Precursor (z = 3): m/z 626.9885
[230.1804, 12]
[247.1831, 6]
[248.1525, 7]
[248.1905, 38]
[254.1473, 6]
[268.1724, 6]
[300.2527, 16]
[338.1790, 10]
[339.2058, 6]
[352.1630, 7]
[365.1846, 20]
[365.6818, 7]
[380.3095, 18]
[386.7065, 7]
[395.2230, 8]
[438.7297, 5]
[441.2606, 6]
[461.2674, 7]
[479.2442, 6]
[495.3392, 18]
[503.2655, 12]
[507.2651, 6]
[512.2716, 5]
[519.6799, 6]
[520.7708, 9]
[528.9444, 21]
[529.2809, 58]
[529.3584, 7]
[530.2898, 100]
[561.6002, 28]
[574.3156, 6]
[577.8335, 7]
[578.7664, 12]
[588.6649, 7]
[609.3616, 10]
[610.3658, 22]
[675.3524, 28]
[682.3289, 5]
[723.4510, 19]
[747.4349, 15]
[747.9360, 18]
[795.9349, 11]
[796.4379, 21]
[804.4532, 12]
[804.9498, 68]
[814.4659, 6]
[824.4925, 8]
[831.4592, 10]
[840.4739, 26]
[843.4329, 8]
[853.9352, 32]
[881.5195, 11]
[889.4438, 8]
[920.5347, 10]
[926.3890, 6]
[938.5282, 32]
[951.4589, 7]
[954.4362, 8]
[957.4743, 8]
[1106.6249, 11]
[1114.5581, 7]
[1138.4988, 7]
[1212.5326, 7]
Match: TADGR[Label:13C(6)]VS[Phospho]PAGGTLDDK[Label:2H(4)]PK[Label:2H(4)] [99%]
Elemental formula: C68[13C]6H118[2H]8N23O31P
Monoisotopic mass: 1877.9431 Da
Mass error: +0.3 ppm
Share of listed intensity explained: 53%
Backbone bonds with an ion: 13 of 17
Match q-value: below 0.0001
Precursor neutral mass: 1877.944 Da
Order not fixed by the main ion series: G4-R5, V6-S7, P8-A9, P17-K18
Matched peaks:
230.18	y2-H2O
248.15	internal DK[Label:2H(4)]
248.19	y2
338.18	b7-H3PO4^2
380.31	y3
386.71	b8-H3PO4^2
441.26	y8^2
461.27	y9-NH3^2
479.24	b11-H3PO4^2
495.34	y4
507.27	b5
578.77	b12^2
610.37	y5
675.35	b7-H3PO4
723.45	y6
747.43	y15-H3PO4^2
747.94	y15-H3PO4^2 13C
796.44	y15^2
804.95	y16-H3PO4^2
824.49	y7
840.47	y17-H3PO4^2
843.43	b9-H3PO4
853.94	y16^2
881.52	y8
889.44	y17^2
920.53	y9-H2O
938.53	y9
957.47	b11-H3PO4
1106.62	y11
1138.50	b12-H2O

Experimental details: In terms of species, the sample is from Homo sapiens. Conditions of this sample: strain: Jurkat (CD22BBz CAR clone) co-incubated with NALM6; material: cells; time: 15 min co-incubation; extract: phosphopeptides (TiO2 and Fe-NTA enrichment); fraction: high pH fraction 5. Peptides were generated by digestion with trypsin. Peptides were fragmented with HCD and the spectra were recorded on Q Exactive HF-X.